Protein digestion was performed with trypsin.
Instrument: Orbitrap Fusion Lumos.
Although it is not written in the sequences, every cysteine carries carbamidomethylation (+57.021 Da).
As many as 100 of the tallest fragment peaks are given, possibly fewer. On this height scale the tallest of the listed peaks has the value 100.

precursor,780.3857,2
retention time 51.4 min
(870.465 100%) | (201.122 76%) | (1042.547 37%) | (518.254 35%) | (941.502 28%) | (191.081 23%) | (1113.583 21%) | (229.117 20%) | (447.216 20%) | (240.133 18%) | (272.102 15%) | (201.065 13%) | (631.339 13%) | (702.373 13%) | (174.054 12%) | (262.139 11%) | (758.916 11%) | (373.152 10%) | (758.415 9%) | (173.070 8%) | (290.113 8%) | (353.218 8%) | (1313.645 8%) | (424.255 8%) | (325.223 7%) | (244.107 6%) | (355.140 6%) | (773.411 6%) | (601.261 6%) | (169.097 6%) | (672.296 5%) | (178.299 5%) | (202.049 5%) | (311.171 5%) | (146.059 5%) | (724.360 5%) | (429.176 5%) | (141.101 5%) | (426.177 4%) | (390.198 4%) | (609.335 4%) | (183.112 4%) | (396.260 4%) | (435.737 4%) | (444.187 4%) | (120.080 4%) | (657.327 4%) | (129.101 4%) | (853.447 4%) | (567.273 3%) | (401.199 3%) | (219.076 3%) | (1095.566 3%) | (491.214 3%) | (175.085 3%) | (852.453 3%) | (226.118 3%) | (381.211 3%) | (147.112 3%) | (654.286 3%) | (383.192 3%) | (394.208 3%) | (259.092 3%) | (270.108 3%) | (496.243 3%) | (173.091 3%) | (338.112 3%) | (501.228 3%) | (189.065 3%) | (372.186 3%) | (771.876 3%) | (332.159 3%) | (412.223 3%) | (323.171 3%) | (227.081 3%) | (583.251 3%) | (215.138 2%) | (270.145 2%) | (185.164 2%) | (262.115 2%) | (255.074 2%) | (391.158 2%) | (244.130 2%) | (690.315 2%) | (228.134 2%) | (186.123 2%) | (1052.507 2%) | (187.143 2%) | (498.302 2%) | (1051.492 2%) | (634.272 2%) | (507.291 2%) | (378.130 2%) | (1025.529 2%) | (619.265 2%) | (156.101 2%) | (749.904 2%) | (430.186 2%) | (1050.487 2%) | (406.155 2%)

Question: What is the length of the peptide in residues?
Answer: It contains 15 residues.

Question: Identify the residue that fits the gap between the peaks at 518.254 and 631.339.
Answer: The gap amounts to 113.085; the matching residue is leucine or isoleucine (L/I) at residue mass 113.084.

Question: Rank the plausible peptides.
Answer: DLW[+31.9898]ATAPAAIAGQDK - 90%

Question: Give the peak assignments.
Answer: 129.101 (y1-H2O) | 141.101 (internal AP-CO) | 147.112 (y1) | 169.097 (internal AP) | 173.091 (internal AT) | 201.122 (a2) | 229.117 (b2) | 240.133 (internal APA) | 244.130 (y2-H2O) | 262.115 (internal W[+31.9898]A-CO) | 262.139 (y2) | 270.145 (internal TAP) | 290.113 (internal W[+31.9898]A) | 311.171 (internal APAA) | 332.159 (internal LW[+31.9898]) | 353.218 (internal PAAI) | 372.186 (y3-H2O) | 373.152 (internal W[+31.9898]AT-H2O) | 390.198 (y3) | 391.158 (internal W[+31.9898]AT) | 424.255 (internal PAAIA) | 429.176 (b3-H2O) | 430.186 (y4-NH3) | 435.737 (y9++) | 447.216 (y4) | 501.228 (y5-NH3) | 518.254 (y5) | 601.261 (b5-H2O) | 619.265 (b5) | 631.339 (y6) | 657.327 (y13-H2O++) | 672.296 (b6-H2O) | 690.315 (b6) | 702.373 (y7) | 771.876 (precursor-NH3++) | 773.411 (y8) | 852.453 (y9-H2O) | 853.447 (y9-NH3) | 870.465 (y9) | 941.502 (y10) | 1025.529 (y11-NH3) | 1042.547 (y11) | 1113.583 (y12) | 1313.645 (y13-H2O)

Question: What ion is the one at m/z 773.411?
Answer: Assignment for m/z 773.411: y8, i.e. the last 8 residues (AAIAGQDK), charge 1+.

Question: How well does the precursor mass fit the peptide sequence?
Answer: Since the calculated m/z is 780.3886, the error works out to -3.8 ppm.

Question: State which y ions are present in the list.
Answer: y1, y2, y3, y4, y5, y6, y7, y8, y9, y10, y11 and y12.

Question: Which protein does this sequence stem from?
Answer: S-layer protein (slp, Q6M088), residues 103 to 117.